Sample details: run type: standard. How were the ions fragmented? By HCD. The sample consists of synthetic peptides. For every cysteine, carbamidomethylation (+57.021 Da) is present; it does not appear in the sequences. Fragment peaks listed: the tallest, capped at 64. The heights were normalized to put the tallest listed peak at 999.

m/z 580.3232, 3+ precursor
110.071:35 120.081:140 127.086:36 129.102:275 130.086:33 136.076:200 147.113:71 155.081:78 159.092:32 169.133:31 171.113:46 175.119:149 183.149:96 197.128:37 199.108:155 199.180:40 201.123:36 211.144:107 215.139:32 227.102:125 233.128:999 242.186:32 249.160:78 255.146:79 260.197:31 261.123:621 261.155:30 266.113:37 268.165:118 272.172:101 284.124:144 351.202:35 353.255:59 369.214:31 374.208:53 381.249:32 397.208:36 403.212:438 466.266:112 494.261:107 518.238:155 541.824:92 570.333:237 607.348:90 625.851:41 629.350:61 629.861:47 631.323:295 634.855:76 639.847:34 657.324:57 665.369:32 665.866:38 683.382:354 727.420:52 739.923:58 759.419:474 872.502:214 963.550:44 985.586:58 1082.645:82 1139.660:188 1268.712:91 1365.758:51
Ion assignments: y(1) (175.119), y(2) (272.172), y(3) (403.212), y(4) (518.238), y(5) (631.323), y(6) (759.419), y(7) (872.502), y(8) (985.586), y(9) (1082.645), y(9)^2 (541.824), y(10) (1139.660), y(10)^2 (570.333), y(11) (1268.712), y(11)^2 (634.855), y(12) (1365.758), y(12)^2 (683.382), y(13)^2 (739.923), b(2) (261.123), b(3) (374.208), b(6) (657.324), y(2)-NH3 (255.146), y(11)-H2O^2 (625.851), a(2) (233.128), int. GP-CO (127.086), int. GP (155.081), int. LP-CO (183.149), int. PE-CO (199.108), int. LP (211.144), int. PE (227.102), int. IK (242.186), int. PEG-H2O (266.113), int. GPL (268.165), int. PEG (284.124), int. GPLI (381.249), int. LPEG (397.208), int. PEGPL (494.261), int. PEGPLI (607.348), immonium Y (136.076)
Rank 1: PYLPEGPLIKIDMPR, probability 99%
Mods: none | Chemical formula: C81H131N19O21S | Precursor error: -0.6 ppm | Matched intensity: 81% | Residues whose order the peaks leave open: P1-Y2